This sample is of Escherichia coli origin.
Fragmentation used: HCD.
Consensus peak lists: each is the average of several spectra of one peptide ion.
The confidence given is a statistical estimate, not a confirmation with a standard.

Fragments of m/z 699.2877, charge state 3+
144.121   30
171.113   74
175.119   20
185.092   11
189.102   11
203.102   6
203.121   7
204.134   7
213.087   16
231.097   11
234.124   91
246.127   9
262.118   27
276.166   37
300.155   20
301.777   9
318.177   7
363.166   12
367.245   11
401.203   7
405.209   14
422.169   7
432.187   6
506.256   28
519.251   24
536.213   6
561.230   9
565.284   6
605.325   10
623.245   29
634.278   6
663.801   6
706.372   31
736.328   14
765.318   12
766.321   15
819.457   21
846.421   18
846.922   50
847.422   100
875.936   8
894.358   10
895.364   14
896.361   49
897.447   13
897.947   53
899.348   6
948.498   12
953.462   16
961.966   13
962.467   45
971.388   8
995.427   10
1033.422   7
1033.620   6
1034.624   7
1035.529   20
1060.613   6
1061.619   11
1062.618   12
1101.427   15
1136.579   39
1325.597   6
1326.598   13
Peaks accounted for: y3 +C(+57.02)DK = 422.169; y4 +N = 536.213; y5 +S = 623.245; y6 +I = 736.328; y7 +C(+57.02) = 896.361; y8 +V = 995.427; b8 = 899.348; b10 +AM = 1101.427; a2 = 203.121
Candidates:
  MVNAHC(+57.02)ADAMVC(+57.02)ISNC(+57.02)DK	0.90
PTMs: carbamidomethylation on C6, carbamidomethylation on C12 and carbamidomethylation on C16
Chemical formula: C81H134N26O29S5
Calculated monoisotopic mass: 2094.8414 Da
Bonds covered: 7 of 17
Organism: Escherichia coli
Order not shown by the fragments: M1-D8, A9-M10, C16-K18